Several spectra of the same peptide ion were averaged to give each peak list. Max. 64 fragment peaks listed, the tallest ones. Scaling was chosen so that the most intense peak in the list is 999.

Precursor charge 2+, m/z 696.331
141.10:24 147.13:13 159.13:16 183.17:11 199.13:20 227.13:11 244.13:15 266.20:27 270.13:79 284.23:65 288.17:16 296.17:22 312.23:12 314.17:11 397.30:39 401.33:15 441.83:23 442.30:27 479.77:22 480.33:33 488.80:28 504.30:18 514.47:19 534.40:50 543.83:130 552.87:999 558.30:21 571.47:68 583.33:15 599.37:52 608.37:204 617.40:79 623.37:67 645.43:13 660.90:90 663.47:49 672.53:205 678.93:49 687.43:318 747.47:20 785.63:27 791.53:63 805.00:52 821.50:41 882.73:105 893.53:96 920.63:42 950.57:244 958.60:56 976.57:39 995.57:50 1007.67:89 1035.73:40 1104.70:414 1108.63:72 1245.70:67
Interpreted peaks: y2 (284.23) | y3 (397.30) | y4 (534.40) | y5 (663.47) | y6 (791.53) | y7 (920.63) | y8 (1007.67) | y9 (1104.70) | y9 2+ (552.87) | y10 2+ (617.40) | y11 2+ (660.90) | b9 (995.57) | b10 (1108.63) | b11 (1245.70) | b11 2+ (623.37) | y2-H2O (266.20) | y5-H2O (645.43) | y9-H2O 2+ (543.83) | y10-H2O 2+ (608.37) | b2-H2O (141.10) | b3-H2O (270.13) | b6-H2O (583.33) | precursor-H2O 2+ (687.43)
Rank 1: ASEPSEQEHLHK, firm, 99%
Molecular formula: C58H90N18O22; Monoisotopic mass: 1390.6477 Da; Backbone bonds with an ion: 11 of 11; Protein match: NADPH--cytochrome P450 reductase (Por, P00388); Species: Rattus norvegicus

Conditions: The biological material was derived from Rattus norvegicus. Frag. method: CID. Low-resolution MS/MS; allow 0.5 m/z on fragment masses.